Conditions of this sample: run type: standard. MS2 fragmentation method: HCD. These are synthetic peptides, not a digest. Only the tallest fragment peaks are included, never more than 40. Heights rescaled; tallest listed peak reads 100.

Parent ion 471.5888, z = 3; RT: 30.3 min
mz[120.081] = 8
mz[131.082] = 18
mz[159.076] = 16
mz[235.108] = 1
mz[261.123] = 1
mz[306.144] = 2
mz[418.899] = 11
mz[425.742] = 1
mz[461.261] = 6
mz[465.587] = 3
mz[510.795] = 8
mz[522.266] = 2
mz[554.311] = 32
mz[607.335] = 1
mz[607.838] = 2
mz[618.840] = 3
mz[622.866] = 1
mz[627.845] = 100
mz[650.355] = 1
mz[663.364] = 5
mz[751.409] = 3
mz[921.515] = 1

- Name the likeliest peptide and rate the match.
  SAFSVAVTKSYPR 99%

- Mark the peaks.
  {"522.266": "y4", "751.409": "y6", "425.742": "y7(2+)", "921.515": "y8", "461.261": "y8(2+)", "510.795": "y9(2+)", "554.311": "y10(2+)", "627.845": "y11(2+)", "418.899": "y11(3+)", "663.364": "y12(2+)", "159.076": "b2", "306.144": "b3", "618.840": "y11-H2O(2+)", "131.082": "a2", "465.587": "p-H2O(3+)", "235.108": "int FS", "261.123": "int YP", "120.081": "immonium F"}